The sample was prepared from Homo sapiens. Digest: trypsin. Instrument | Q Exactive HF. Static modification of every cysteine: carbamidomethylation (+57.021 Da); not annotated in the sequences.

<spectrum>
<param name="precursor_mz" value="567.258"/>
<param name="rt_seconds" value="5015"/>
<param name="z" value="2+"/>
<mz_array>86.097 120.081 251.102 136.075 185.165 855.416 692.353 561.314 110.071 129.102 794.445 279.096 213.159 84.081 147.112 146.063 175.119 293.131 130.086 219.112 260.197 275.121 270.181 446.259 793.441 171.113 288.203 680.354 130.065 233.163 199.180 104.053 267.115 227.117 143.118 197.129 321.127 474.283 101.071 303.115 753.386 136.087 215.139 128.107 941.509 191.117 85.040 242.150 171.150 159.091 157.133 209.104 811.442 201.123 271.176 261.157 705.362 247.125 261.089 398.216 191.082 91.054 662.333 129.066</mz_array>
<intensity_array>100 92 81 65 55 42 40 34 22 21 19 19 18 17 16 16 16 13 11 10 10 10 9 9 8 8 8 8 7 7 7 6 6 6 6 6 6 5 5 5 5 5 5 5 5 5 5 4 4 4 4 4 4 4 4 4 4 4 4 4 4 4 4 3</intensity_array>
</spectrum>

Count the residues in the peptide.
Its length is 8 residues.

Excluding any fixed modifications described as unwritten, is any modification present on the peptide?
No, there is none to report.

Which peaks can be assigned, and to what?
y1 175.119
y2 288.203
y3 474.283
y4 561.314
y5 692.353
y6 855.416
b2 279.096
y2-NH3 271.176
b2-H2O 261.089
a2 251.102
imm(L/I) 86.097
imm(M) 104.053
imm(Y) 136.075
imm(W) 159.091

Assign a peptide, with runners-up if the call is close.
DYYMSWIR, probability 99%

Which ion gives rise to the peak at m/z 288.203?
The identity of the m/z 288.203 peak is y2: the last 2 residues (IR), charge 1+.